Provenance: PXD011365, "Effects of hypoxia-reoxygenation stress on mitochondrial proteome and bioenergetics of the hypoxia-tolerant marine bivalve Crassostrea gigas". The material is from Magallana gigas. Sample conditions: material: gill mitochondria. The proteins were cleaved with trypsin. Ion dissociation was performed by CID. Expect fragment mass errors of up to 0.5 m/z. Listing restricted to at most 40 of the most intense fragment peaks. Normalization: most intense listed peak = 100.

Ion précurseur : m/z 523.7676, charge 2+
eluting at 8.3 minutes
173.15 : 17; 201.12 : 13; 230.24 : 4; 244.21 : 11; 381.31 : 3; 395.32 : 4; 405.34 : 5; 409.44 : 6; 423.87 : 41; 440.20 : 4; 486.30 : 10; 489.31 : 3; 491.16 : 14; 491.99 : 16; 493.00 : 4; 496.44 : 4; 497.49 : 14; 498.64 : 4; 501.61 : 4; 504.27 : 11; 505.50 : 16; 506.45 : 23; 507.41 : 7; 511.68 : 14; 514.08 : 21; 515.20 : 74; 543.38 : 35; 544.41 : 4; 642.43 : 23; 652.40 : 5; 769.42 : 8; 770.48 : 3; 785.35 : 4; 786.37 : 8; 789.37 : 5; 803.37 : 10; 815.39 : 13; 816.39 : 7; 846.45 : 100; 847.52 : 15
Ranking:
1) TVGM[Oxidation]VGNQPK (99%)
Mass error: -1.9 ppm; Share of listed intensity explained: 67%
Fragment assignments: 173.15 (a_2); 201.12 (b_2); 230.24 (a_3); 244.21 (y_2); 395.32 (y_7^2); 405.34 (b_4); 423.87 (y_8^2); 486.30 (y_4); 504.27 (b_5); 515.20 (parent-H2O^2); 543.38 (y_5); 544.41 (y_5 iso1); 642.43 (y_6); 785.35 (b_8-H2O); 786.37 (b_8-NH3); 789.37 (y_7); 803.37 (b_8); 846.45 (y_8); 847.52 (y_8 iso1)